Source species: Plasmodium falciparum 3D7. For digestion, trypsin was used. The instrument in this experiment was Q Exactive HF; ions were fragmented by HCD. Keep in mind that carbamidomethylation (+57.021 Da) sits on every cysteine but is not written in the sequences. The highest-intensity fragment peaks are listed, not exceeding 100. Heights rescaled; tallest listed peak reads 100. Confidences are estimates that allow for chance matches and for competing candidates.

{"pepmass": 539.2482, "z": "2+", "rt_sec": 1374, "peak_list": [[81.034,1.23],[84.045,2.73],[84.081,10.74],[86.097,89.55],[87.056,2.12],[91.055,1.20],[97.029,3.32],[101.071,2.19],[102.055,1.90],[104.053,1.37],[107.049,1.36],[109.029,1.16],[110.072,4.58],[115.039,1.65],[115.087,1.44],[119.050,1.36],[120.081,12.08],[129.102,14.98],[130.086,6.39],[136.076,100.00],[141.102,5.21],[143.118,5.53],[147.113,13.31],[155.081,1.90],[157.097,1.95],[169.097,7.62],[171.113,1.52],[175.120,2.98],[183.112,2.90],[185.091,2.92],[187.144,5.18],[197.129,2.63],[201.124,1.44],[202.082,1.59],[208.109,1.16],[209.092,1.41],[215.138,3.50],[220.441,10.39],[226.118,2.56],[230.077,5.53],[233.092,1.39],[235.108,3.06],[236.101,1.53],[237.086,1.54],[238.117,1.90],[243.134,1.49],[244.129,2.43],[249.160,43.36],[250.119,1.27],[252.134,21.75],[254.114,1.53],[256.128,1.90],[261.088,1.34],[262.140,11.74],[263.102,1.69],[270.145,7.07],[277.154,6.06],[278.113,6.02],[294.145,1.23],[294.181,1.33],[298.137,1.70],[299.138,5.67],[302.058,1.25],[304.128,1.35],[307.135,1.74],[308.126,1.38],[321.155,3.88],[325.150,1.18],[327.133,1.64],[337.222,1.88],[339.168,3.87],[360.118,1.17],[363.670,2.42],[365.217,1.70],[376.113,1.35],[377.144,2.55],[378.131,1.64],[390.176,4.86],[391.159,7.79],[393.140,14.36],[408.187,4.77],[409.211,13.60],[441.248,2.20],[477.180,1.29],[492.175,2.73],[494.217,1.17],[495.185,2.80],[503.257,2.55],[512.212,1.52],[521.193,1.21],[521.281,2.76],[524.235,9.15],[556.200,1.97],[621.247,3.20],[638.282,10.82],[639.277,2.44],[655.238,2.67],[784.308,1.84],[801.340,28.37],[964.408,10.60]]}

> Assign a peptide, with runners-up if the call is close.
{"LYYNDFDK": "99%"}

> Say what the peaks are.
immonium K-NH3	84.081
immonium L/I	86.097
immonium N	87.056
immonium F	120.081
y1-H2O	129.102
y1-NH3	130.086
immonium Y	136.076
y1	147.113
internal ND-CO	202.082
internal ND	230.077
internal DF-CO	235.108
y2-H2O	244.129
a2	249.160
internal YN-CO	250.119
y2	262.140
internal DF	263.102
b2	277.154
internal YN	278.113
internal YY-CO	299.138
internal YY	327.133
internal NDF	377.144
internal DFD	378.131
internal YND	393.140
y3	409.211
internal NDFD	492.175
y4	524.235
internal YYND	556.200
y5-NH3	621.247
y5	638.282
y6-NH3	784.308
y6	801.340
y7	964.408

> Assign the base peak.
Ion: immonium Y. m/z: 136.076. Corresponds to the immonium ion of tyrosine.